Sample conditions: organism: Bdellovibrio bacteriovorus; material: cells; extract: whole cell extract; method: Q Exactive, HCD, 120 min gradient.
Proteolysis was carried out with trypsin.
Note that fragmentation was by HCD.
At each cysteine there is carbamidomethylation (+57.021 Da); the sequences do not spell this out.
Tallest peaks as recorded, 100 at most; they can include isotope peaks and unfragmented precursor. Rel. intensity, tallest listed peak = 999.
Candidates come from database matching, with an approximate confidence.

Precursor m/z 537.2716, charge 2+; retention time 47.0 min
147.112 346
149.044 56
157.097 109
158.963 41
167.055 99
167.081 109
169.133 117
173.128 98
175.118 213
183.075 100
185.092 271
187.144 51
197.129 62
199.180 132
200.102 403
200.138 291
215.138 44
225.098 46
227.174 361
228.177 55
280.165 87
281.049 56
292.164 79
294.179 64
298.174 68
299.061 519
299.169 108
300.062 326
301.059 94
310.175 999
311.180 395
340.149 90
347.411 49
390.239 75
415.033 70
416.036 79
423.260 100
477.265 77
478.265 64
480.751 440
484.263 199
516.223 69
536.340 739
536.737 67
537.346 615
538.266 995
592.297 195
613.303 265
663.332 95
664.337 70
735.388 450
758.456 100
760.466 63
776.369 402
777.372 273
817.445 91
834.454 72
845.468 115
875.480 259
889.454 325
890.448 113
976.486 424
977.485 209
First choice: PSLYEATHR
Confidence in the match: 0.99
Elemental formula: C47H72N14O15
Matched intensity: 23%
Cleavages seen: 6 of 8
From protein: Diaminopimelate decarboxylase (lysA, Q6MM66)
Residues: 315-323
Protein's organism: Bdellovibrio bacteriovorus
Residues whose order the peaks leave open: A6-H8
Peak assignments:
* 157.10 = a(2)
* 167.08 = b(2)-H2O
* 175.12 = y(1)
* 185.09 = b(2)
* 280.17 = b(3)-H2O
* 298.17 = b(3)
* 484.26 = y(4)
* 613.30 = y(5)
* 776.37 = y(6)
* 777.37 = y(6) isotope
* 889.45 = y(7)
* 976.49 = y(8)
* 977.49 = y(8) isotope